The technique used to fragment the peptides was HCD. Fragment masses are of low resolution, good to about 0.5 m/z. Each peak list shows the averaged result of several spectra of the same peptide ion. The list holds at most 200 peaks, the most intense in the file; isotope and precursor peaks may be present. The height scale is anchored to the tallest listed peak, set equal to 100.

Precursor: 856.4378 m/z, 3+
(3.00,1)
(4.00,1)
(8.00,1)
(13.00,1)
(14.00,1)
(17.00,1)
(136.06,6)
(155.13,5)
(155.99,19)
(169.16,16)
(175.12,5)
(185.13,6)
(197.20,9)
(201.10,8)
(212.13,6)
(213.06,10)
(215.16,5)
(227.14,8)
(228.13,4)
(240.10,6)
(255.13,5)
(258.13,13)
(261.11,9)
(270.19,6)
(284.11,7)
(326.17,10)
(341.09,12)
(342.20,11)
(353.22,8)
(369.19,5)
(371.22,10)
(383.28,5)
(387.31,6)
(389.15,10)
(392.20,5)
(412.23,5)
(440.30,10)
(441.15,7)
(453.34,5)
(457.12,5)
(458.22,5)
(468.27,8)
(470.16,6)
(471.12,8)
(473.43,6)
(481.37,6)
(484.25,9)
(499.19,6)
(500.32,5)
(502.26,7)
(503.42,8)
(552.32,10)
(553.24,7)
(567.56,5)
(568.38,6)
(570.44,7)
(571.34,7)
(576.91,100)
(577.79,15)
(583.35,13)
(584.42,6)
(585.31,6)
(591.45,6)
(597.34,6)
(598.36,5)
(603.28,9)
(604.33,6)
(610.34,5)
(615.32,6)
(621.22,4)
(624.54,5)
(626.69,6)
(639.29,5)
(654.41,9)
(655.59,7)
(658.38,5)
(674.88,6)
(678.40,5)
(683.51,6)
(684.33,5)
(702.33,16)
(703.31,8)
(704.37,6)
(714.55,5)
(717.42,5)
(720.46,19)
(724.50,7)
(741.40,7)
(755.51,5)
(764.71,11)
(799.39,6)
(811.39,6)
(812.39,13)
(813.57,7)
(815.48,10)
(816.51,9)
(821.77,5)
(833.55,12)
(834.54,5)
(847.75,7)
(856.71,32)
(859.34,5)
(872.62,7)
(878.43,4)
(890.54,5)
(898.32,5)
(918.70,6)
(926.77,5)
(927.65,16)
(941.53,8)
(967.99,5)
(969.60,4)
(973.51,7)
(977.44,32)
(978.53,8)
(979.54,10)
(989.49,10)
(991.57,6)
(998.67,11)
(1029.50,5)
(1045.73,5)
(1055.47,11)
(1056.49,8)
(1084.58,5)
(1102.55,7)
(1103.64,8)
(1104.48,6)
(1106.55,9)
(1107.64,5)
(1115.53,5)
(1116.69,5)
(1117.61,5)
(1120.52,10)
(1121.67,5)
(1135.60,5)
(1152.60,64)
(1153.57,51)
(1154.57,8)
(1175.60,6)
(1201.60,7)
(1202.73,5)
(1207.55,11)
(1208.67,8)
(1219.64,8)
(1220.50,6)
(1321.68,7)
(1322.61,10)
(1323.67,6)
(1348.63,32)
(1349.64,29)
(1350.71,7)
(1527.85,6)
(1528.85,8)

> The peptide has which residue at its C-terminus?
Residue: histidine (H).

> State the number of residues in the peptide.
A total of 25 residues.

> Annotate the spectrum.
155.99 y1, 255.13 y2, 470.16 y4, 583.35 y5, 654.41 y6, 741.40 y7, 812.39 y8, 941.53 y9, 998.67 y10, 1055.47 y11, 1152.60 y12, 576.91 y12(2+), 1348.63 y14, 674.88 y14(2+), 258.13 b2, 371.22 b3, 621.22 b5, 720.46 b6, 833.55 b7, 890.54 b8, 991.57 b9, 1120.52 b10, 240.10 b2-H2O, 353.22 b3-H2O, 440.30 b4-H2O, 603.28 b5-H2O, 702.33 b6-H2O, 815.48 b7-H2O, 1102.55 b10-H2O, 1201.60 b11-H2O, 136.06 Imm-Y, 584.42 y5 isotope, 813.57 y8 isotope, 834.54 b7 isotope, 1056.49 y11 isotope, 1121.67 b10 isotope, 1153.57 y12 isotope, 1202.73 b11-H2O isotope, 1349.64 y14 isotope

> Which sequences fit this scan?
* EQLSYVIGTEVPVPGGEASAIQSVH (very strong, 99%)

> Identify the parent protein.
D-tagatose-1,6-bisphosphate aldolase subunit GatZ (gatZ, P0C8J8), residues 162 to 186.

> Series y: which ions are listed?
y1, y2, y4, y5, y6, y7, y8, y9, y10, y11, y12 and y14.

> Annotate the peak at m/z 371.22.
Assignment for m/z 371.22: b3, i.e. the first 3 residues (EQL), charge 1+.

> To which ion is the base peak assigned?
The peak at m/z 576.91 is assigned to y12(2+), which represents the last 12 residues (PGGEASAIQSVH), charge 2+.